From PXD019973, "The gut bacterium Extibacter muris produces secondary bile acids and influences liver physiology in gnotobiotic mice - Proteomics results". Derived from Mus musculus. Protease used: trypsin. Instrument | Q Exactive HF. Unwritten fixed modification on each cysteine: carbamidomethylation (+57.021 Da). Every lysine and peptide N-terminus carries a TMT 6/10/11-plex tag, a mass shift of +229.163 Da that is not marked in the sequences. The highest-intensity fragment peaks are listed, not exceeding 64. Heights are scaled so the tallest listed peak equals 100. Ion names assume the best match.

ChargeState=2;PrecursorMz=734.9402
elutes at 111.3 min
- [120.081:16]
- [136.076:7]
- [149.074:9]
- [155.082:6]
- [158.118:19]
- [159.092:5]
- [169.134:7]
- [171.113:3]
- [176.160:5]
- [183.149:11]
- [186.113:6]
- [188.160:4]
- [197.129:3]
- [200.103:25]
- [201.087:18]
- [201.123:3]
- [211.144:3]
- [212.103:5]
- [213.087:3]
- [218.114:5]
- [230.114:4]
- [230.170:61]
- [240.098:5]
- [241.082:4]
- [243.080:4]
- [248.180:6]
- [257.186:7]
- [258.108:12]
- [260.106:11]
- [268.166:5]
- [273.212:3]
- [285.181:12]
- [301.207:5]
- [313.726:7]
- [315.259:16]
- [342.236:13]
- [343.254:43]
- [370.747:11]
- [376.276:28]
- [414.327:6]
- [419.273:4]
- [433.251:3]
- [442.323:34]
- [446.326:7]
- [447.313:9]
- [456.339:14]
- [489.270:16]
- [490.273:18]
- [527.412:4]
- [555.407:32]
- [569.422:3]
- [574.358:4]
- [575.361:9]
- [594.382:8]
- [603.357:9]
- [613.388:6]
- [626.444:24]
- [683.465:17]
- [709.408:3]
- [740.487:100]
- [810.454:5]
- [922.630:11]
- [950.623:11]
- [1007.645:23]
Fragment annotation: GP internal at 155.082, LG internal at 171.113, PL-CO internal at 183.149, y2-H2O+ at 200.103, y2-NH3+ at 201.087, PL internal at 211.144, GGP internal at 212.103, y2+ at 218.114, whole tag at 230.170, MQ internal at 260.106, GPL internal at 268.166, a1+ at 315.259, b1+ at 343.254, a2+ at 414.327, b2+ at 442.323, a3+ at 527.412, b3+ at 555.407, b4+ at 626.444, b5+ at 683.465, b6+ at 740.487, a8+ at 922.630, b8+ at 950.623, b9+ at 1007.645
Leading candidate: LVLAGGPLGIMQA
P(correct): 99%
Modifications: only the fixed ones
Molecular formula: C64[13C]4H118N15[15N]O17S
Theoretical neutral mass: 1467.8686 Da
Precursor mass error: -1.9 ppm
Backbone bonds with an ion: 9 of 12
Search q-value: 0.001
Source protein: Isovaleryl-CoA dehydrogenase, mitochondrial (Ivd, Q9JHI5)
Measured neutral mass: 1467.866 Da
Termini: one end was not made by the enzyme
Order not shown by the fragments: P7-L8, I10-M11, Q12-A13